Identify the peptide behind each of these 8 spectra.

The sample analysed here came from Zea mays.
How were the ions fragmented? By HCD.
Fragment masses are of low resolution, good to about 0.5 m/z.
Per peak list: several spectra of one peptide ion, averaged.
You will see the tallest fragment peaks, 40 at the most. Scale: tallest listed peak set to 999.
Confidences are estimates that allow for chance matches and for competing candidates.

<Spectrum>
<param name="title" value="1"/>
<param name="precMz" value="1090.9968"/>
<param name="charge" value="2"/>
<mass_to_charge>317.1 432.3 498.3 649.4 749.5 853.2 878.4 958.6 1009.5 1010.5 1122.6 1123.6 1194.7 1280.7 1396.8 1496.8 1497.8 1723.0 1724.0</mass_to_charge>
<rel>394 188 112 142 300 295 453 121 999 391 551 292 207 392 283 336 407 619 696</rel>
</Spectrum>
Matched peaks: [(1009.5, "y9"), (1724.0, "y16 13C"), (1723.0, "y16"), (1122.6, "y10"), (878.4, "y8"), (1280.7, "y12"), (1010.5, "y9 13C"), (1496.8, "y14"), (749.5, "y7"), (853.2, "y16-18^2"), (1123.6, "y10 13C"), (432.3, "y4")]
Assignment: STGVNPETDSAIMEDDSALTK (0.90)
Backbone bonds with an ion: 8 of 20

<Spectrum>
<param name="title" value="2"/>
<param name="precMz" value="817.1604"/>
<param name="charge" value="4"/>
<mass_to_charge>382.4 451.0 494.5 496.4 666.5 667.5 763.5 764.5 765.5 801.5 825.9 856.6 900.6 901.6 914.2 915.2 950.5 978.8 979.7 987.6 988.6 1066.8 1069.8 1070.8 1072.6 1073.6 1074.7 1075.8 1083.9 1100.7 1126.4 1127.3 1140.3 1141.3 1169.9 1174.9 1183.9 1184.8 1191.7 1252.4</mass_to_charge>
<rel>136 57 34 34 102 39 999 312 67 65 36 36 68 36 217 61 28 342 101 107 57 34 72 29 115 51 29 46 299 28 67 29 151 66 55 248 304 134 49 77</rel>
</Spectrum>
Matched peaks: [(763.5, "y7"), (978.8, "b18^2"), (764.5, "y7 13C"), (1183.9, "y22^2 or b22^2"), (1083.9, "b20^2"), (1174.9, "b22-18^2 or y22-18^2"), (914.2, "b17^2"), (1140.3, "b21^2"), (382.4, "y7^2"), (1072.6, "b10"), (987.6, "y9"), (666.5, "y6"), (1252.4, "b23^2"), (801.5, "b7"), (988.6, "y9 13C"), (1073.6, "b10 13C"), (667.5, "y6 13C"), (856.6, "b16^2"), (494.5, "y9^2"), (496.4, "y4"), (1100.7, "y10")]
Assignment: TDALREDVGDQAANRVDEPLISHPGLASYR (0.90)
Backbone bonds with an ion: 10 of 29

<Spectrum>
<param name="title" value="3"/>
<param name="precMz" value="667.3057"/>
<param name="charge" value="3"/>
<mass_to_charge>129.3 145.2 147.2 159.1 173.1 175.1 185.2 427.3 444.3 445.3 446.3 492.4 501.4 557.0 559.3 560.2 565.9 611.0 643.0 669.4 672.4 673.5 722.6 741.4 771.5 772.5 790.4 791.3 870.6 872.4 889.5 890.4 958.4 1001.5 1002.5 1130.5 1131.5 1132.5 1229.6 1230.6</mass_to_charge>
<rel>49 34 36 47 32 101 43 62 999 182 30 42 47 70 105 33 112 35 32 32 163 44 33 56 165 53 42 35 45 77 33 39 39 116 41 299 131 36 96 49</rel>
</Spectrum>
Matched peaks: [(444.3, "y4"), (1130.5, "b10"), (445.3, "y4 13C"), (771.5, "y7"), (672.4, "y6"), (1131.5, "b10 13C"), (1001.5, "b9"), (565.9, "b10^2"), (559.3, "y5"), (175.1, "y1"), (1229.6, "b11"), (872.4, "b8"), (741.4, "b7"), (772.5, "y7 13C"), (1230.6, "b11 13C"), (501.4, "b9^2"), (870.6, "y8"), (673.5, "y6 13C"), (1002.5, "b9 13C"), (145.2, "a2"), (560.2, "y5 13C"), (173.1, "b2")]
Assignment: TATQHSDMEEVVLDPGDR (0.99)
Backbone bonds with an ion: 10 of 17

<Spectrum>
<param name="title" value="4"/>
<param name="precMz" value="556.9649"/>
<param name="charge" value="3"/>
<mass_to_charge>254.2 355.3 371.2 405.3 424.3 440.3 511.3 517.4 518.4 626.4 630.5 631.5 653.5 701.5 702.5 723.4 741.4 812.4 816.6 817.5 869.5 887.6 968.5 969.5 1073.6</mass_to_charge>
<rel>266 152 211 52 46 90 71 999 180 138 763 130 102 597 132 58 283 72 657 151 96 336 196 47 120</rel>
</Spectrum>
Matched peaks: [(517.4, "y5"), (630.5, "y6"), (816.6, "y8"), (701.5, "y7"), (887.6, "y9"), (968.5, "b10"), (518.4, "y5 13C"), (817.5, "y8 13C"), (702.5, "y7 13C"), (631.5, "y6 13C"), (1073.6, "y11"), (653.5, "b7"), (511.3, "b11-18^2"), (969.5, "b10 13C")]
Assignment: VKPSSPGEADALLDAAK (0.90)
Backbone bonds with an ion: 7 of 16

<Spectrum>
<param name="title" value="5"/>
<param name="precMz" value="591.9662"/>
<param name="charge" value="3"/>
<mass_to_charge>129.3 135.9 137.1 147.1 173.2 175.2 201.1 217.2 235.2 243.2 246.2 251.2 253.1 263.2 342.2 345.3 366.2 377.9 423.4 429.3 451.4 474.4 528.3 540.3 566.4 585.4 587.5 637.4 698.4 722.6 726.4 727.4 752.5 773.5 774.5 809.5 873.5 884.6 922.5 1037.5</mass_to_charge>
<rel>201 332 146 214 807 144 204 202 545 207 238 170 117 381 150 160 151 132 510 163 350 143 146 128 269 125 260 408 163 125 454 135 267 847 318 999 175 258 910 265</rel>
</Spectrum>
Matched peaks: [(773.5, "y7"), (173.2, "a2"), (726.4, "b6"), (451.4, "b4 or y8^2"), (774.5, "y7 13C"), (566.4, "b5"), (587.5, "y5"), (884.6, "y8-17"), (246.2, "y2"), (147.1, "y1"), (201.1, "b2"), (873.5, "b7"), (698.4, "y6-18"), (345.3, "y3"), (474.4, "y4"), (727.4, "b6 13C"), (585.4, "b10-18^2")]
Assignment: SIIHDC[Carbamidomethyl]FQGELEVVK (0.99)
Backbone bonds with an ion: 10 of 14

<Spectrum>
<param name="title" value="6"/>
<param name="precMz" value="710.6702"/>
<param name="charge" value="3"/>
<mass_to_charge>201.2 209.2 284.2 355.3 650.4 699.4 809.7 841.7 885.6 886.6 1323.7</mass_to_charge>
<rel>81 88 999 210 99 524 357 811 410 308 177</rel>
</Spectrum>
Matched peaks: [(284.2, "b3-18"), (841.7, "y15^2"), (699.4, "y6"), (885.6, "y8"), (355.3, "y3"), (1323.7, "y12"), (201.2, "y2-17")]
Assignment: STLFPNFGSM[Oxidation]FSVTDQHAK (0.90)
Backbone bonds with an ion: 5 of 18

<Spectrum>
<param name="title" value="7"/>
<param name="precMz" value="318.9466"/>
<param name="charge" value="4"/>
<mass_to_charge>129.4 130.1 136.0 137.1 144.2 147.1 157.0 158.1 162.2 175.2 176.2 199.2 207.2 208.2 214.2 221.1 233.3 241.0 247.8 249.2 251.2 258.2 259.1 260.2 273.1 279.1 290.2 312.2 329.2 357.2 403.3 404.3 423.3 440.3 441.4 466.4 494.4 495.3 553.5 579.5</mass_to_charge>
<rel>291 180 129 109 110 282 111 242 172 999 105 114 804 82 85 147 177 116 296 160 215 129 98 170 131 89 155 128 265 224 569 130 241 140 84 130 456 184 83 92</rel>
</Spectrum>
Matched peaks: [(175.2, "y1"), (494.4, "b4"), (247.8, "b4^2"), (329.2, "a3"), (423.3, "y3-17"), (357.2, "b3"), (495.3, "b4 13C"), (440.3, "y3"), (258.2, "b2"), (312.2, "y2"), (553.5, "y4")]
Assignment: RTVHLLIQHR (0.99)
Backbone bonds with an ion: 7 of 9

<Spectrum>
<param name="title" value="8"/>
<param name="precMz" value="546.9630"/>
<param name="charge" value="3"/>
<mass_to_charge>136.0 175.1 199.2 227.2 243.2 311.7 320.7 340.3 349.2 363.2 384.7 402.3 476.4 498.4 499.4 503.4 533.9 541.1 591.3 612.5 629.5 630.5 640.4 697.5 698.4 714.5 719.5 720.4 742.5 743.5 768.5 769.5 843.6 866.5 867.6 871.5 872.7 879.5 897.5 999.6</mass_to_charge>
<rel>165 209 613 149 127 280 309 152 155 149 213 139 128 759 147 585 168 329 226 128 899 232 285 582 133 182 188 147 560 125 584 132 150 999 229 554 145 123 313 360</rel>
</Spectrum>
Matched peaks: [(629.5, "b5"), (498.4, "b4"), (503.4, "y4"), (768.5, "y7"), (697.5, "y6"), (742.5, "b6"), (871.5, "b7"), (999.6, "b9"), (541.1, "precursor-18^3"), (897.5, "y8"), (320.7, "y5^2"), (640.4, "y5"), (630.5, "b5 13C"), (384.7, "y7^2"), (175.1, "y1"), (714.5, "a6"), (136.0, "b2^2"), (349.2, "y6^2"), (499.4, "b4 13C"), (872.7, "b7 13C"), (402.3, "y3"), (698.4, "y6 13C"), (769.5, "y7 13C"), (612.5, "b5-17"), (743.5, "b6 13C"), (879.5, "y8-18")]
Assignment: RLIDMLEAGHTNLR (0.99)
Backbone bonds with an ion: 10 of 13